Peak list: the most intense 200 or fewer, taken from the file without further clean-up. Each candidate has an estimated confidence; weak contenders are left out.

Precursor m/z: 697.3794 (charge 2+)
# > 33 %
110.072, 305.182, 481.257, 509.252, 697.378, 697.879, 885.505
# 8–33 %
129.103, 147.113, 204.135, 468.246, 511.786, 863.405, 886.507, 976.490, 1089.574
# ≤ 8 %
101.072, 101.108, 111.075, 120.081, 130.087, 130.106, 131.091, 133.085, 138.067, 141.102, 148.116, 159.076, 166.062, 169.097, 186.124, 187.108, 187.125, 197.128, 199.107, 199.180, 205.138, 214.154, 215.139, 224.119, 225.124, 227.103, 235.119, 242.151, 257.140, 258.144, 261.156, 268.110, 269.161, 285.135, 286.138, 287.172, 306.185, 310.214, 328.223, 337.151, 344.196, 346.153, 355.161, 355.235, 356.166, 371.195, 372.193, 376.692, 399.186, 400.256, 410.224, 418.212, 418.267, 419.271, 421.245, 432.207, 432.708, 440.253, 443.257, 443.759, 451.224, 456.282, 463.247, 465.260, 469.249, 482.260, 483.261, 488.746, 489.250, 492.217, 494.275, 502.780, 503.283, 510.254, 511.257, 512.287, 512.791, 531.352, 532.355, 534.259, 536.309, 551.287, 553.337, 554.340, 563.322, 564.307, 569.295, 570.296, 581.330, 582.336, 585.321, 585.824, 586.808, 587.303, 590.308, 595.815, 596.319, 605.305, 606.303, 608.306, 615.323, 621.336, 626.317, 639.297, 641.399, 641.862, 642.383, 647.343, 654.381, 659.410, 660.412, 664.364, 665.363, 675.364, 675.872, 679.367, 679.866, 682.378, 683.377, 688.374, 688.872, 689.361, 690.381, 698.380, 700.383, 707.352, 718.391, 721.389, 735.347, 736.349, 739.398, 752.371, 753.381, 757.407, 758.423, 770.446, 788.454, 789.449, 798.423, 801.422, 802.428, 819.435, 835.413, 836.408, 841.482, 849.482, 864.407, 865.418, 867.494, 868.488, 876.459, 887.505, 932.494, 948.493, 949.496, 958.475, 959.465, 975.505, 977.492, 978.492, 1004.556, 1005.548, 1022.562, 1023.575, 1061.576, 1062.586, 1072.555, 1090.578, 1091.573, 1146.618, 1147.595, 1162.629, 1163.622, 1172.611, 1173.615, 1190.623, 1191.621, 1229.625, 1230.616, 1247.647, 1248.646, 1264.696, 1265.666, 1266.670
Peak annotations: 147.113 y1 +K, 204.135 y2 +G, 305.182 y3 +T, 418.267 y4 +I, 531.352 y5 +L, 659.410 y6 +Q, 788.454 y7 +E, 885.505 y8 +P, 443.257 y8(2+), 1022.562 y9 +H, 511.786 y9(2+), 585.321 y10(2+) +F, 641.862 y11(2+) +L, 225.124 b2 +[-17.0265]-QL, 372.193 b3 +F, 509.252 b4 +H, 606.303 b5 +P, 735.347 b6 +E, 863.405 b7 +Q, 432.207 b7(2+), 976.490 b8 +L, 488.746 b8(2+), 1089.574 b9 +I, 1190.623 b10 +T, 595.815 b10(2+), 1247.647 b11 +G, 129.103 y1-H2O, 130.087 y1-NH3, 186.124 y2-H2O, 187.108 y2-NH3, 287.172 y3-H2O, 400.256 y4-H2O, 641.399 y6-H2O, 642.383 y6-NH3, 770.446 y7-H2O, 867.494 y8-H2O, 1004.556 y9-H2O, 502.780 y9-H2O(2+), 1264.696 y11-H2O, 958.475 b8-H2O, 959.465 b8-NH3, 1072.555 b9-NH3, 1172.611 b10-H2O, 586.808 b10-H2O(2+), 587.303 b10-NH3(2+), 1229.625 b11-H2O, 615.323 b11-H2O(2+), 197.128 a2, 344.196 a3, 481.257 a4, 707.352 a6, 835.413 a7, 948.493 a8, 1061.576 a9, 1162.629 a10, 688.374 p-H2O(2+), 697.378 p(2+), 159.076 int TG, 199.107 int PE-CO, 214.154 int QL-CO, 215.139 int IT, 227.103 int PE, 235.119 int HP, 242.151 int QL, 257.140 int FH-CO, 285.135 int FH, 310.214 int LIT-H2O, 328.223 int LIT, 337.151 int PEQ-H2O, 355.161 int PEQ, 355.235 int QLI, 371.195 int EQL, 456.282 int QLIT, 468.246 int PEQL, 581.330 int PEQLI, 682.378 int PEQLIT, 101.072 Imm-Q, 101.108 Imm-K, 110.072 Imm-H, 120.081 Imm-F, 111.075 Imm-H iso1, 130.106 y1-H2O iso1, 131.091 y1-NH3 iso1, 148.116 y1 iso1, 187.125 y2-H2O iso1, 205.138 y2 iso1, 258.144 int FH-CO iso1, 286.138 int FH iso1, 306.185 y3 iso1, 356.166 int PEQ iso1, 419.271 y4 iso1, 432.708 b7(2+) iso1, 443.759 y8(2+) iso1, 469.249 int PEQL iso1, 482.260 a4 iso1, 483.261 a4 iso2, 489.250 b8(2+) iso1, 503.283 y9-H2O(2+) iso1, 510.254 b4 iso1, 511.257 b4 iso2, 512.287 y9(2+) iso1, 512.791 y9(2+) iso2, 532.355 y5 iso1, 582.336 int PEQLI iso1, 585.824 y10(2+) iso1, 596.319 b10(2+) iso1, 660.412 y6 iso1, 683.377 int PEQLIT iso1, 688.872 p-H2O(2+) iso1, 697.879 p(2+) iso1, 698.380 p(2+) iso2, 736.349 b6 iso1, 864.407 b7 iso1, 865.418 b7 iso2, 886.507 y8 iso1, 887.505 y8 iso2, 949.496 a8 iso1, 977.492 b8 iso1, 978.492 b8 iso2, 1062.586 a9 iso1, 1090.578 b9 iso1, 1091.573 b9 iso2, 1163.622 a10 iso1, 1173.615 b10-H2O iso1, 1191.621 b10 iso1, 1248.646 b11 iso1
Top candidate: [-17.0265]-QLFHPEQLITGK, 0.85 / [-17.0265]-QIFHPEQLITGK, 0.10
Formula: C65H100N16O18 | Theoretical neutral mass: 1392.7402 Da | Observed mass: 1392.744 Da

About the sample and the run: Sample species: Homo sapiens. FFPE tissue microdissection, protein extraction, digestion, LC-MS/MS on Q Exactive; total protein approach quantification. Proteins were cut into peptides with trypsin. The experiment used HCD for fragmentation.